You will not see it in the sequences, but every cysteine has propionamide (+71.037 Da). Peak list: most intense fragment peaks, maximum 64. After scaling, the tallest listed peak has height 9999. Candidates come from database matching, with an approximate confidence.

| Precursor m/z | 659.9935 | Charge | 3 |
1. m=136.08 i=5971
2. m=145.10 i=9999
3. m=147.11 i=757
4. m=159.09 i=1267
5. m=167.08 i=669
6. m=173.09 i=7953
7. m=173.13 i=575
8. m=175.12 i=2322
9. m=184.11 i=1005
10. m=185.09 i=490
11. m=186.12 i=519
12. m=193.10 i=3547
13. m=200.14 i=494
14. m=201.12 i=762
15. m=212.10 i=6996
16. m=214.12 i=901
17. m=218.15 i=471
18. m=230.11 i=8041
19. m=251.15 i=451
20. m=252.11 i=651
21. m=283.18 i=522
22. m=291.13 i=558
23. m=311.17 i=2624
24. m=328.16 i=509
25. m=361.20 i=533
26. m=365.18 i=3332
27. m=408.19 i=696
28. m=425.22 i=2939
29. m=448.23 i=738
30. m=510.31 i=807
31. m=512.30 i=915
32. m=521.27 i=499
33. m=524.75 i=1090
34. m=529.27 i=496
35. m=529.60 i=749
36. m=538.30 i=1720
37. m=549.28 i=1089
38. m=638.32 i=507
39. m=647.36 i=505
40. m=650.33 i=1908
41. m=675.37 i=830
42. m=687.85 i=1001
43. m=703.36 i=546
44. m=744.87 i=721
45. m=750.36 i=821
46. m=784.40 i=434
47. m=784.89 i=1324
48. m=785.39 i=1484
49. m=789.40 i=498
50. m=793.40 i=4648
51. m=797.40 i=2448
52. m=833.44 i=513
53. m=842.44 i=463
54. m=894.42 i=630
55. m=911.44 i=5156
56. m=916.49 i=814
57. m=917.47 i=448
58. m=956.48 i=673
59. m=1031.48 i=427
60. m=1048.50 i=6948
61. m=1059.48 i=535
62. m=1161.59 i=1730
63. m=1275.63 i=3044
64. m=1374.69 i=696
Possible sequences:
1. TAGYPNVNIHNFTTSWR | 0.99
Modifications: none
Formula: C89H128N26O26
Monoisotopic mass: 1976.9493 Da
Precursor mass error: +4.7 ppm
Bonds covered: 15 of 16
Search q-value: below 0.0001
Measured neutral mass: 1976.959 Da
Order taken from the database: T1-A2
Fragment ions:
1. m=136.08 i=5971 "immonium Y"
2. m=145.10 i=9999 "a2"
3. m=147.11 i=757 "none"
4. m=159.09 i=1267 "immonium W"
5. m=167.08 i=669 "none"
6. m=173.09 i=7953 "b2"
7. m=173.13 i=575 "none"
8. m=175.12 i=2322 "y1"
9. m=184.11 i=1005 "none"
10. m=185.09 i=490 "none"
11. m=186.12 i=519 "int NV-CO"
12. m=193.10 i=3547 "none"
13. m=200.14 i=494 "none"
14. m=201.12 i=762 "none"
15. m=212.10 i=6996 "b3-H2O"
16. m=214.12 i=901 "int NV"
17. m=218.15 i=471 "none"
18. m=230.11 i=8041 "b3"
19. m=251.15 i=451 "int IH"
20. m=252.11 i=651 "int HN"
21. m=283.18 i=522 "none"
22. m=291.13 i=558 "none"
23. m=311.17 i=2624 "int PNV"
24. m=328.16 i=509 "int NVN"
25. m=361.20 i=533 "y2"
26. m=365.18 i=3332 "none"
27. m=408.19 i=696 "none"
28. m=425.22 i=2939 "int PNVN"
29. m=448.23 i=738 "y3"
30. m=510.31 i=807 "none"
31. m=512.30 i=915 "none"
32. m=521.27 i=499 "none"
33. m=524.75 i=1090 "y8^2+"
34. m=529.27 i=496 "none"
35. m=529.60 i=749 "none"
36. m=538.30 i=1720 "int PNVNI"
37. m=549.28 i=1089 "y4"
38. m=638.32 i=507 "y10^2+"
39. m=647.36 i=505 "none"
40. m=650.33 i=1908 "y5"
41. m=675.37 i=830 "none"
42. m=687.85 i=1001 "y11^2+"
43. m=703.36 i=546 "none"
44. m=744.87 i=721 "y12^2+"
45. m=750.36 i=821 "none"
46. m=784.40 i=434 "y13-H2O^2+"
47. m=784.89 i=1324 "y13-NH3^2+"
48. m=785.39 i=1484 "y13-NH3^2+ 13C"
49. m=789.40 i=498 "none"
50. m=793.40 i=4648 "y13^2+"
51. m=797.40 i=2448 "y6"
52. m=833.44 i=513 "none"
53. m=842.44 i=463 "none"
54. m=894.42 i=630 "none"
55. m=911.44 i=5156 "y7"
56. m=916.49 i=814 "none"
57. m=917.47 i=448 "none"
58. m=956.48 i=673 "none"
59. m=1031.48 i=427 "y8-NH3"
60. m=1048.50 i=6948 "y8"
61. m=1059.48 i=535 "none"
62. m=1161.59 i=1730 "y9"
63. m=1275.63 i=3044 "y10"
64. m=1374.69 i=696 "y11"

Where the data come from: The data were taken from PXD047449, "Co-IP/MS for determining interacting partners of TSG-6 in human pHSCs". Sample from Homo sapiens. Experimental condition: material: primary hepatic stellate cells; treatment: recombinant His-tagged TSG-6; time: 2 h; extract: anti-His tag co-immunoprecipitation. Protein cleavage by trypsin. The mass spectrometer used was Orbitrap Fusion, with HCD as the fragmentation method.